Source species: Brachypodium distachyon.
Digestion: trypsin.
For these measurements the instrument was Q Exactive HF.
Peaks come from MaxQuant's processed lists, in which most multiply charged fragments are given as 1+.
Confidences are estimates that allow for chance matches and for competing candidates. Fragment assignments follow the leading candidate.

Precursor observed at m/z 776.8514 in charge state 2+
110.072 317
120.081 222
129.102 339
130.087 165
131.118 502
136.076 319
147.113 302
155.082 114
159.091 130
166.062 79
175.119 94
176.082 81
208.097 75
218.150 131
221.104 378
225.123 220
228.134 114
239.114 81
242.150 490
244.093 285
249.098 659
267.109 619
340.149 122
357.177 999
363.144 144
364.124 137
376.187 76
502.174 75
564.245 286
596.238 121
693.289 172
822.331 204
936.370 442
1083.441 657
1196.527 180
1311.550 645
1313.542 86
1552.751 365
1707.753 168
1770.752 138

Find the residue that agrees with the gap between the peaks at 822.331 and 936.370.
The distance between the peaks is 114.039, which fits the residue mass of asparagine (N), 114.043.

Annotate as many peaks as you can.
147.113: y1; 218.150: y2; 564.245: y5; 693.289: y6; 822.331: y7; 936.370: y8; 1083.441: y9; 1196.527: y10; 1311.550: y11; 242.150: b2; 357.177: b3; 129.102: y1-H2O; 130.087: y1-NH3; 225.123: b2-NH3; 340.149: b3-NH3; 244.093: internal-QD; 376.187: internal-DLF; 120.081: immonium F

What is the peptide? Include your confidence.
LQDLFNEEGC(cam)EAK - almost certain, 99%

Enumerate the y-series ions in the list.
y1, y2, y5, y6, y7, y8, y9, y10 and y11.